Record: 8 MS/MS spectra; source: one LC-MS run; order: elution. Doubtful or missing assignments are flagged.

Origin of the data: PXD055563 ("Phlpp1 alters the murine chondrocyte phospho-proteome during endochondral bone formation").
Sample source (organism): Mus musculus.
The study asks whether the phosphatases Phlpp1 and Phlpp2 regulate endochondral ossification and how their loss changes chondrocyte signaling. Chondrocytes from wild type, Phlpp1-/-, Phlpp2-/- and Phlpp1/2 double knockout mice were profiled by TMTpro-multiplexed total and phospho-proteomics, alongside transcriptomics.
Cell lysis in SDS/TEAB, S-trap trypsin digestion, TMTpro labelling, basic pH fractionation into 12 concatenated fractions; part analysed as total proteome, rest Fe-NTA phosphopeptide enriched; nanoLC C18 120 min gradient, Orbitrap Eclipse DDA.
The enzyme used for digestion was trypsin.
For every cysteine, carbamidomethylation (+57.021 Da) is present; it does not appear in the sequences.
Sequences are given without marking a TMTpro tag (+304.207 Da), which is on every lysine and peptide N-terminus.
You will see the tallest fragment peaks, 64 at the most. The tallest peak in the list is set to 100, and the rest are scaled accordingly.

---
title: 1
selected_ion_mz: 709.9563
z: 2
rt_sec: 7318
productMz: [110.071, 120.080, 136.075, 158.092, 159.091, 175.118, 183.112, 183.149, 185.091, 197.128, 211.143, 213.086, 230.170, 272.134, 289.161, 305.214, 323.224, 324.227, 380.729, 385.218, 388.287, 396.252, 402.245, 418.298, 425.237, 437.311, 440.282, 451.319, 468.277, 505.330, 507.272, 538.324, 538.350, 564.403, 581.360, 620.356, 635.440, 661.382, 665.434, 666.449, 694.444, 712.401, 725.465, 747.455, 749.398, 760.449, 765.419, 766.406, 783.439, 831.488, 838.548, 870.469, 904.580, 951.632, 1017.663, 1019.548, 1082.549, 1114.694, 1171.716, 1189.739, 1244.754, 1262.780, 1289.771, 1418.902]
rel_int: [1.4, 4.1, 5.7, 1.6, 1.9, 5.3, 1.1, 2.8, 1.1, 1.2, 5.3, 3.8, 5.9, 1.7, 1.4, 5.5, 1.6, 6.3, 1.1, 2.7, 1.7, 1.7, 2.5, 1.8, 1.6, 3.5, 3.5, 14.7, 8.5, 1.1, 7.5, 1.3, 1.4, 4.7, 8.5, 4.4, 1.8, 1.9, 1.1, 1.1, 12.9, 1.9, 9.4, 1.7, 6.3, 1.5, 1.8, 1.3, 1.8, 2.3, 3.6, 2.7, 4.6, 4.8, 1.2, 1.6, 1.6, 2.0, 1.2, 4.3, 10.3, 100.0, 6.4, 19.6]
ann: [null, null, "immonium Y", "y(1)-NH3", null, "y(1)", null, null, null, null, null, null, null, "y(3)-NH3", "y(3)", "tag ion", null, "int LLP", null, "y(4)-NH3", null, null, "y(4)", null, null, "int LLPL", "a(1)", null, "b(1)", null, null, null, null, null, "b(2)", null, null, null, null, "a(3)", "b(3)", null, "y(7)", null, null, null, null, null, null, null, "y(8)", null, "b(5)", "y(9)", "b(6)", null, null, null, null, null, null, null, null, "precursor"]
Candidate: YLLPLILGGR (very high, 99%)
Looks chimeric with: YMLASPDVASILLK, 3+, precursor 710.42. Ions: 451.32 = y(1); 564.40 = y(2); 712.40 = b(3); 783.44 = b(4); 870.47 = b(5); 1082.55 = b(7)

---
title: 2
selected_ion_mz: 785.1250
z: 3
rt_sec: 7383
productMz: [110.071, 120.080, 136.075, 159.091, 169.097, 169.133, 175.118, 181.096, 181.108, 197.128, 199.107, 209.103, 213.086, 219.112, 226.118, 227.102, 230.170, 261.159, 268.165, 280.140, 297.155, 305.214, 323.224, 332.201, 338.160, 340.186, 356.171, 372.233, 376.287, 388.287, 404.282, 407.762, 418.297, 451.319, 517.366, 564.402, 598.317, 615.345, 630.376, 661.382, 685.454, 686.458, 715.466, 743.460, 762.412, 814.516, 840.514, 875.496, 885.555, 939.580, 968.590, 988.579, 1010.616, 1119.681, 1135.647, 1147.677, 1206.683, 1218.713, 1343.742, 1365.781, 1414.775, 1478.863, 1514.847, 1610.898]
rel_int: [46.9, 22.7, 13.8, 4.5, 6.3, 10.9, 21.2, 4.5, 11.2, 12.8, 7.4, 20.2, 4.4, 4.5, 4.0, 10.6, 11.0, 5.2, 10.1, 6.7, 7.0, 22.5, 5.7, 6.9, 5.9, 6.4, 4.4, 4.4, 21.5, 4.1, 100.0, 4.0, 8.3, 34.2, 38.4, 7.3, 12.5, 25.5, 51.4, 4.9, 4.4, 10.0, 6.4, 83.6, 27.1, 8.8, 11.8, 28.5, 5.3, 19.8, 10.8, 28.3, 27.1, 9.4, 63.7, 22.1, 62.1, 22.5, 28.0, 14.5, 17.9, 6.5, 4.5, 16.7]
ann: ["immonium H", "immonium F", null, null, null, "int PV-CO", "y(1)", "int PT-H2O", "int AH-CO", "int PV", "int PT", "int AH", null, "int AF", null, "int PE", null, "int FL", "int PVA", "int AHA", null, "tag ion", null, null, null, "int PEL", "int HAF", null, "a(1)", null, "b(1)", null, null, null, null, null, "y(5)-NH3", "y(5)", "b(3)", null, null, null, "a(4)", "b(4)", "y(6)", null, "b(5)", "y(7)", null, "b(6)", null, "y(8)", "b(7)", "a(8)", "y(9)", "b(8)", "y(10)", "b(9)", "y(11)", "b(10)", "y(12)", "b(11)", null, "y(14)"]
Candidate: VPELPVAHAFLLFPTIER (very high, 99%)

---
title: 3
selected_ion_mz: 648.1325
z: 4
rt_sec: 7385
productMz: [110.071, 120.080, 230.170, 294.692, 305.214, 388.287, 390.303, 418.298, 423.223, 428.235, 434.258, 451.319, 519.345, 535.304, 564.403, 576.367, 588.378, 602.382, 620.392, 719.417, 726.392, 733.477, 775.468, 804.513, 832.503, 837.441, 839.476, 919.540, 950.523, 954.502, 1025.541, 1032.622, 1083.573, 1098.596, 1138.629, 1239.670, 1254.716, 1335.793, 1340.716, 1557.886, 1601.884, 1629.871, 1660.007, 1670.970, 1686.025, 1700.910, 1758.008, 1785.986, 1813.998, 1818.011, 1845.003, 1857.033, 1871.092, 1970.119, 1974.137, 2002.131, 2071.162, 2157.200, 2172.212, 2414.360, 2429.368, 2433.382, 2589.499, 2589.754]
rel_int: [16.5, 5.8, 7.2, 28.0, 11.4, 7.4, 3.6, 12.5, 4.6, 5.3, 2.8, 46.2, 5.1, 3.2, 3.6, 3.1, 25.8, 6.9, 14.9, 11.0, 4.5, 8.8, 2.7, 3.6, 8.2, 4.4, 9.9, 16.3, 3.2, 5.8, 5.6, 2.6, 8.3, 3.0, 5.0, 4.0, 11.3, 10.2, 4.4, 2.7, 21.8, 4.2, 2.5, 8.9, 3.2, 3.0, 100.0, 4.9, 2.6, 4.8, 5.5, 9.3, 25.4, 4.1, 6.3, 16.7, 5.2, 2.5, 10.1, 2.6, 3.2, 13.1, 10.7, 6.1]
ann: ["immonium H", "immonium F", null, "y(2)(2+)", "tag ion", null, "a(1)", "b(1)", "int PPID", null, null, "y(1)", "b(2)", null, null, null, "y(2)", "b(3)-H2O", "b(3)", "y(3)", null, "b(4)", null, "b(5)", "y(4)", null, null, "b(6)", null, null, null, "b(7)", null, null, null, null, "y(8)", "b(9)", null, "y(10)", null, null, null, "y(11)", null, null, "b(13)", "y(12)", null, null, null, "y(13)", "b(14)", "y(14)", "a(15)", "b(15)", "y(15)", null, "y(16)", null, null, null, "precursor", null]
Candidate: LTTLADLFRPPIDLMHK (very high, 99%)

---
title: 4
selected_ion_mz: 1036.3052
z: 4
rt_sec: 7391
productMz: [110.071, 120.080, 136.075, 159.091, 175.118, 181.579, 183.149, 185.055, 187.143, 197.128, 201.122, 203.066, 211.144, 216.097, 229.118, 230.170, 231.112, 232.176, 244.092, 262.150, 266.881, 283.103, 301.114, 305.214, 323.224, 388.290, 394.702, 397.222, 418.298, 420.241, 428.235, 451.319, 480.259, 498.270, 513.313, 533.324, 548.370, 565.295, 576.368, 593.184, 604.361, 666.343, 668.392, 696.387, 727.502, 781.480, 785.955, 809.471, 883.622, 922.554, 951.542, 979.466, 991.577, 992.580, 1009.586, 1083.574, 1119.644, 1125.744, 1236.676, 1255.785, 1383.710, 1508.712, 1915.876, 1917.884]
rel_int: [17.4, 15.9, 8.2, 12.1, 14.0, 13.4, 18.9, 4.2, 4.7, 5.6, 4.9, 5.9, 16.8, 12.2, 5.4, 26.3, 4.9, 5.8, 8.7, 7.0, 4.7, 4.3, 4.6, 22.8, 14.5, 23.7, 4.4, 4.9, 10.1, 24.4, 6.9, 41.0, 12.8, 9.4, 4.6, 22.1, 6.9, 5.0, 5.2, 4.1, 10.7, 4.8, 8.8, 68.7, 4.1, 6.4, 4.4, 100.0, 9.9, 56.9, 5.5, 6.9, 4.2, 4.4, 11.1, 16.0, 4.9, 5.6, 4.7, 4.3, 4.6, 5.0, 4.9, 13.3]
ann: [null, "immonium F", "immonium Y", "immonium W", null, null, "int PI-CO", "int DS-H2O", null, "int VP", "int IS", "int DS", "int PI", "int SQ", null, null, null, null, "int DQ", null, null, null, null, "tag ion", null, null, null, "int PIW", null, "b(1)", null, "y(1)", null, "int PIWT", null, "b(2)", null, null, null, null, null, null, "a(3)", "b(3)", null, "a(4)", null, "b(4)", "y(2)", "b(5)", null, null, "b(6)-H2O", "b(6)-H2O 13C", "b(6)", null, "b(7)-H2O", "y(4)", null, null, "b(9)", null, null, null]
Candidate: DLYLISQMDSDQFVPIWTVANM[Oxidation]EEIKK (low, 50%); or DLYLISQM[Oxidation]DSDQFVPIWTVANMEEIKK (very low, 35%)

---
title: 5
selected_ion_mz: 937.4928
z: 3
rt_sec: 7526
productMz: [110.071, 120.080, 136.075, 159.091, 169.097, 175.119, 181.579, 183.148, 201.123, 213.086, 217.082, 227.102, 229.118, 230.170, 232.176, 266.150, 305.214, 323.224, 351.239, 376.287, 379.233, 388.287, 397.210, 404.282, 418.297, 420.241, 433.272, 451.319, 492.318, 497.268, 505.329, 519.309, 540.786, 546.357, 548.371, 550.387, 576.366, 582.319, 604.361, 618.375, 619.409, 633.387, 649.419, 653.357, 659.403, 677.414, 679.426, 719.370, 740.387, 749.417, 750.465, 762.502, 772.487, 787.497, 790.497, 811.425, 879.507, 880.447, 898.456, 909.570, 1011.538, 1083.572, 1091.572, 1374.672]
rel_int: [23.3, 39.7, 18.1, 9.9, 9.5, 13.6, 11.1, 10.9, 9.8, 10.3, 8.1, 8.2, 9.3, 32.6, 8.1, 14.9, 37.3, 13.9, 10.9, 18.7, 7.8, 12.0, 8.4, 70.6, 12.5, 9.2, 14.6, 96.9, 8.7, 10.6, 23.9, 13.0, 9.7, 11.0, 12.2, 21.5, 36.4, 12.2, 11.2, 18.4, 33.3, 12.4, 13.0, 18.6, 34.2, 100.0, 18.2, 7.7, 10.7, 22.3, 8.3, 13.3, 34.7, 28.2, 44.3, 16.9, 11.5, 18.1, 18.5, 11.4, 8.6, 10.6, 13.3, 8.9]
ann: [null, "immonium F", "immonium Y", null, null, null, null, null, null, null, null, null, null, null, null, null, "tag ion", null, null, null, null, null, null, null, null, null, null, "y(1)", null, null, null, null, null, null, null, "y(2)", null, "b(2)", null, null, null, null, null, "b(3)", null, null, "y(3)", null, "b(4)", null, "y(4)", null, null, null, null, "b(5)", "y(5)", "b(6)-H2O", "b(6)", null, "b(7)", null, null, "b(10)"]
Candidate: NYASASLSEFLSEEVEAEVK (very high, 99%)
Looks chimeric with: DVVMLDNLPDLPPALLPAPAK, 3+, precursor 936.55. Ions: 519.31 = b(2); 618.38 = b(3); 619.41 = y(3); 749.42 = b(4); 787.50 = y(5); 1091.57 = b(7)

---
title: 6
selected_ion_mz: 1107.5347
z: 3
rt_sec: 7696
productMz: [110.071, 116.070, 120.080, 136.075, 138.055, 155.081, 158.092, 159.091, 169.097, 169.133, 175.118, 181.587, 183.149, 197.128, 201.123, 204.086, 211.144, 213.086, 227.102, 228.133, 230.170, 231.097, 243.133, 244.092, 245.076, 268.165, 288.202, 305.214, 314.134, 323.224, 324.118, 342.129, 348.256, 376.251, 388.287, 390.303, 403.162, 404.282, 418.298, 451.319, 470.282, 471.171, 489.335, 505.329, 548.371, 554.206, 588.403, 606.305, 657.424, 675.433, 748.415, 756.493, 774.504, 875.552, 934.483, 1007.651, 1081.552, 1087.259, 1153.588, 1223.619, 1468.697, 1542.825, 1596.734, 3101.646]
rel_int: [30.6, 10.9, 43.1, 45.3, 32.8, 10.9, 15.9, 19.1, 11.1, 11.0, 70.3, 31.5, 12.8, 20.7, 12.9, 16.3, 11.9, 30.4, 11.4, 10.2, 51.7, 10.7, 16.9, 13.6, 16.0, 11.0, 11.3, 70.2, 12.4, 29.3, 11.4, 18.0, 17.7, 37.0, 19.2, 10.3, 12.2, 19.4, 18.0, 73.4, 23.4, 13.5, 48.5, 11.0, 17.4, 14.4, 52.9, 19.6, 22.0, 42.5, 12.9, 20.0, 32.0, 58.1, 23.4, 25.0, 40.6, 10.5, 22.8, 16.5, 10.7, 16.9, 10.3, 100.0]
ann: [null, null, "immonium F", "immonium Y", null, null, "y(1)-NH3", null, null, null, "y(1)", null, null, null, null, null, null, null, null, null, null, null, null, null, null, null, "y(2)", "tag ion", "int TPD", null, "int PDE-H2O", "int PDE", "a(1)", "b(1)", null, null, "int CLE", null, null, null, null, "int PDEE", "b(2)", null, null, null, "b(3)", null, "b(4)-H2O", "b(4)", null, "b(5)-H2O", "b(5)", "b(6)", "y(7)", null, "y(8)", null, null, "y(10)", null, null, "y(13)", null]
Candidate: ALVSVTPDEETYDEEDAAFCLEMLLR (high, 90%)

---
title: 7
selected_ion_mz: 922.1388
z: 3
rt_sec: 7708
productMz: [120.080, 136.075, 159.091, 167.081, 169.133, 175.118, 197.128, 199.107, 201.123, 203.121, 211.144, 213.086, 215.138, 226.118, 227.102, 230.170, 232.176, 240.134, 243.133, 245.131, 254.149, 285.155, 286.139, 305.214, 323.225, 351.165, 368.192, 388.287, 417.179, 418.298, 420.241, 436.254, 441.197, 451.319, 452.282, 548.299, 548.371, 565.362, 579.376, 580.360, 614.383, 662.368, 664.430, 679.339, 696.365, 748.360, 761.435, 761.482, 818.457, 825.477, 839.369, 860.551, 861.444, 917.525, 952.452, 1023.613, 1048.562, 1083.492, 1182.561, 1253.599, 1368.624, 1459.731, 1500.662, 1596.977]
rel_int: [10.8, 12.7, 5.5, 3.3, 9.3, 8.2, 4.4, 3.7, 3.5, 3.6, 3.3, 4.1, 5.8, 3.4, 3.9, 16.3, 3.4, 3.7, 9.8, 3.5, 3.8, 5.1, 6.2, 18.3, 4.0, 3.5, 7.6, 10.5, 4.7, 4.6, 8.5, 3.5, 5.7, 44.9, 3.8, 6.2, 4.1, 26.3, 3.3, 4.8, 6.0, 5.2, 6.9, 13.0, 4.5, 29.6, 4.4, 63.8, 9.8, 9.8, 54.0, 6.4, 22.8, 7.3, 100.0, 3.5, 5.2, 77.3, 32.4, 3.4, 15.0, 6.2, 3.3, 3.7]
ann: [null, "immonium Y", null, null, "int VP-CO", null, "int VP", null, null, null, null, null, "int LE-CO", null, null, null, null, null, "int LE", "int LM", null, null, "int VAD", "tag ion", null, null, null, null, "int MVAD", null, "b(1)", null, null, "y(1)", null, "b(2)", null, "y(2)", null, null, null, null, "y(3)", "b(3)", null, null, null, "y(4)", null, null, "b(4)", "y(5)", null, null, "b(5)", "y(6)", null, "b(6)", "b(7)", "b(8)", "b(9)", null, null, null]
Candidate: DQMCLMVADMLEYVPVNK (very high, 99%)

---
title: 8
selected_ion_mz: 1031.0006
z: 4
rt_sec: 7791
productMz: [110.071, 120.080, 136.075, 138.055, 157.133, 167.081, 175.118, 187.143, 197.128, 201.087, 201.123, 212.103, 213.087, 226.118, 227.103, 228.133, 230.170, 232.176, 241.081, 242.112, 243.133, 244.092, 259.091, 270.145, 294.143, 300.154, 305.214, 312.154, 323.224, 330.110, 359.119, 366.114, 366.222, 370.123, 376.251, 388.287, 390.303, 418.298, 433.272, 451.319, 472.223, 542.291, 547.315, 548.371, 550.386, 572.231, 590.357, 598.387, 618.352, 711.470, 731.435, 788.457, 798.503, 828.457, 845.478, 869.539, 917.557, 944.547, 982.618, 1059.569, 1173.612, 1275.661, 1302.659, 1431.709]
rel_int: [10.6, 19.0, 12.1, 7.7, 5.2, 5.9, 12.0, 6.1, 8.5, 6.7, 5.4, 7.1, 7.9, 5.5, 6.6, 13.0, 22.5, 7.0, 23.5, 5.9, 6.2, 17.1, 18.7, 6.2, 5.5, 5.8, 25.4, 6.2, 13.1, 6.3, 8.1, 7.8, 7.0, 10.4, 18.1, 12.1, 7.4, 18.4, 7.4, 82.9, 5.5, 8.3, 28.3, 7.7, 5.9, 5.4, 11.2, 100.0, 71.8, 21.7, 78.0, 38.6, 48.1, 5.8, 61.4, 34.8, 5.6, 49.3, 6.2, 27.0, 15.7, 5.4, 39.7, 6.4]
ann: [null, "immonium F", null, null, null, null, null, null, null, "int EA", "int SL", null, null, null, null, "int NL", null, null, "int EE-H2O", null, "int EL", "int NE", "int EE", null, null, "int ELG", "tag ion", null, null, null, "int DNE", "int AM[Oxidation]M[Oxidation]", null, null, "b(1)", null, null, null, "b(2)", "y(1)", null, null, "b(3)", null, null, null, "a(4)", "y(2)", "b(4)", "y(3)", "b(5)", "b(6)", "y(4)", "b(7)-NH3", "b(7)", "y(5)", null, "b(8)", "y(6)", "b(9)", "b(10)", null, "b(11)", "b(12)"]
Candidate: AGNALGGVDNEEEEELGDEAM[Oxidation]M[Oxidation]ALDQNLASLFK (very high, 99%)